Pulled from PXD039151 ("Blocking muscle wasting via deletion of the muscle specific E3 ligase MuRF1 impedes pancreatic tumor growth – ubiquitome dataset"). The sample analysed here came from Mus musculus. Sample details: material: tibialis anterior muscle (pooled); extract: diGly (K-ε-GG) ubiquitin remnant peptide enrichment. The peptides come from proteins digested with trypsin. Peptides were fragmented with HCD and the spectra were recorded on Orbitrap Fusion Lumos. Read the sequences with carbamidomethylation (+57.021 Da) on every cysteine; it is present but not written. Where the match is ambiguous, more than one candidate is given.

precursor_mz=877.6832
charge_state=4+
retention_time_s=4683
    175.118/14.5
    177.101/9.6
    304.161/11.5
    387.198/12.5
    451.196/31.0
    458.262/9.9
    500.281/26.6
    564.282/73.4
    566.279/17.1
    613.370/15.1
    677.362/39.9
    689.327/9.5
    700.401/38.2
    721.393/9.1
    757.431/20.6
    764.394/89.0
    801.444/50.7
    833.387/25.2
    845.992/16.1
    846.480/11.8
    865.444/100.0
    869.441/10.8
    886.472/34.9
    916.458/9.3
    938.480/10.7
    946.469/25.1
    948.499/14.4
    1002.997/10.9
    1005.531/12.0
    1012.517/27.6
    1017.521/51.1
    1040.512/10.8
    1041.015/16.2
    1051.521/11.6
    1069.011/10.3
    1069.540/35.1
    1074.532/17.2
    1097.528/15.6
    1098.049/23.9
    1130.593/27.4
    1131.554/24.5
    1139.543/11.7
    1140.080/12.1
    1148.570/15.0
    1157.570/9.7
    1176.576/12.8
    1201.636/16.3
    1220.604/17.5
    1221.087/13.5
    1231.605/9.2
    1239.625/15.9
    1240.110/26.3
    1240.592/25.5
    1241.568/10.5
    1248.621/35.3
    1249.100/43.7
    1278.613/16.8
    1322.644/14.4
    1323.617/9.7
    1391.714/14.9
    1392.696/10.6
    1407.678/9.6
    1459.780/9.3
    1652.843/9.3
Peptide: KLTDACSGLQGFLIFHSFGGGTGSGFTSLLM[Oxidation]ER - near certain, 99%
Bond coverage: 22 of 32
Protein match: Tubulin alpha-8 chain (Tuba8, Q9JJZ2)
Taxon: Mus musculus
Observed mass: 3506.704 Da
Explained peaks: 175.12 [y1], 304.16 [y2], 451.20 [y3], 564.28 [y4], 677.36 [y5], 764.39 [y6], 865.44 [y7], 1012.52 [y8], 1069.54 [y9], 458.26 [b4], 689.33 [b6], 833.39 [b8], 946.47 [b9], 1074.53 [b10], 1131.55 [b11], 566.28 [b11²⁺], 1278.61 [b12], 1391.71 [b13], 938.48 [b17²⁺], 1040.51 [b19²⁺], 1069.01 [b20²⁺], 1097.53 [b21²⁺], 1176.58 [b23²⁺], 1248.62 [b25²⁺], 387.20 [y3-CH4SO], 500.28 [y4-CH4SO], 613.37 [y5-CH4SO], 700.40 [y6-CH4SO], 801.44 [y7-CH4SO], 1005.53 [y9-CH4SO], 1051.52 [y9-H2O], 1139.54 [y10-NH3], 1003.00 [b18-H2O²⁺], 1240.11 [b25-NH3²⁺], 1407.68 [b28-NH3²⁺], 1041.02 [b19²⁺ M+1]